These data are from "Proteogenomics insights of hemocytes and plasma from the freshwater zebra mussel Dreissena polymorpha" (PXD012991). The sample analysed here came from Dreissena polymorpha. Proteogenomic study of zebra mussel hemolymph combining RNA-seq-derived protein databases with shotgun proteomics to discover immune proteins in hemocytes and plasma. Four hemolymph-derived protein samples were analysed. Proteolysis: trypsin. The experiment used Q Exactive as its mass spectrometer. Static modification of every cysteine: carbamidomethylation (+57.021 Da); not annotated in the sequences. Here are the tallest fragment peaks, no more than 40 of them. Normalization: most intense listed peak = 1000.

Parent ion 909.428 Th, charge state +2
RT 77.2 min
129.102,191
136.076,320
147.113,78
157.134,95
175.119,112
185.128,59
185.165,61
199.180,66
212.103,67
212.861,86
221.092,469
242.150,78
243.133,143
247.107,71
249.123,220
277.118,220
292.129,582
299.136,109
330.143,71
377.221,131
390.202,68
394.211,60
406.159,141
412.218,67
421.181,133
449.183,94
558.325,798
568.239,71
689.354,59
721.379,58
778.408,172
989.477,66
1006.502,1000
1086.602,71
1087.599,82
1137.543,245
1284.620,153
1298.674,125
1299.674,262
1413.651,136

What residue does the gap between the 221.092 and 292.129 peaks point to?
Difference 71.037, in line with alanine (A) (residue mass 71.037).

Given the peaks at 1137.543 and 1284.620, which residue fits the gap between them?
The separation is 147.077, consistent with phenylalanine (F) at residue mass 147.068.

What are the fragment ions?
129.102 (y1-H2O); 136.076 (Y immonium); 147.113 (y1); 157.134 (AI-CO internal); 185.128 (AI internal); 212.103 (PN internal); 221.092 (b2); 242.150 (GAI internal); 243.133 (IE internal); 249.123 (EF-CO internal); 277.118 (EF internal); 292.129 (b3); 299.136 (PNS internal); 390.202 (IEF internal); 412.218 (PNSI internal); 449.183 (PMGY internal); 558.325 (y5); 778.408 (y7); 989.477 (y9-NH3); 1006.502 (y9); 1137.543 (y10); 1284.620 (y11); 1413.651 (y12)

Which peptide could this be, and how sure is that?
YGAIEFMPMGYPNSIK - high